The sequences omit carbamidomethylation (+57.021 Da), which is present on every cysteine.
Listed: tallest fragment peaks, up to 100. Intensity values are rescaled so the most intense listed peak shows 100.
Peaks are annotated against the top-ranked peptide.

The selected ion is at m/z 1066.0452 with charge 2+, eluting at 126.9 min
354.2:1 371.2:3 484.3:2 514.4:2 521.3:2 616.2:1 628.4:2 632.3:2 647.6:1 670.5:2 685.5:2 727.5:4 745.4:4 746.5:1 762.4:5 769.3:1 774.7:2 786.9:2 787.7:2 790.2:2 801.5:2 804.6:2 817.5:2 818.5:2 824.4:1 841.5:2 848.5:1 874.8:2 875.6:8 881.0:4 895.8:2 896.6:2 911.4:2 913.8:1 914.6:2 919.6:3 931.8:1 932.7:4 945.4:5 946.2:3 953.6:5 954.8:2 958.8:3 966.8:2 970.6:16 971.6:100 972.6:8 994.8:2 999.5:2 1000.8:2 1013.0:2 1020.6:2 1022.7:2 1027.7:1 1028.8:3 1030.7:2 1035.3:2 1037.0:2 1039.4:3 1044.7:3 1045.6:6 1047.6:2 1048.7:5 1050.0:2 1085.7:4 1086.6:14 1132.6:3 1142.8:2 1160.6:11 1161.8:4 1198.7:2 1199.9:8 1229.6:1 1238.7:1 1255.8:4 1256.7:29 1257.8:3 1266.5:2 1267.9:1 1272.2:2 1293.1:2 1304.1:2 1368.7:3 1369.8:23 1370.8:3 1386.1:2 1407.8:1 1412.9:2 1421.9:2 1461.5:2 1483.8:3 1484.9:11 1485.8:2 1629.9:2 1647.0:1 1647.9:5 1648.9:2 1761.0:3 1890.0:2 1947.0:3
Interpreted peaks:
670.5  y5
727.5  y6
971.6  y8
1086.6  y9
1199.9  y10
1256.7  y11
1369.8  y12
685.5  y12++
1484.9  y13
1647.9  y14
1761.0  y15
881.0  y15++
371.2  b3
484.3  b4
762.4  b6
875.6  b7
932.7  b8
1045.6  b9
1160.6  b10
1257.8  b11
1947.0  b17
953.6  y8-H2O
745.4  b6-NH3
914.6  b8-H2O
1132.6  a10
746.5  b6-NH3 isotope
954.8  y8-H2O isotope
972.6  y8 isotope
1161.8  b10 isotope
1370.8  y12 isotope
1485.8  y13 isotope
1648.9  y14 isotope
Candidate sequences:
* LQELYDLGIDPFGSK[+8.0142]FDR[+10.0083]	0.99
Formula: C85[13C]12H145N17[15N]6O30; Backbone bonds with an ion: 12 of 17; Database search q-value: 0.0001

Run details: Derived from Staphylococcus aureus subsp. aureus str. Newman. Digested with trypsin. The fragmentation method was CID. Expect fragment mass errors of up to 0.5 m/z.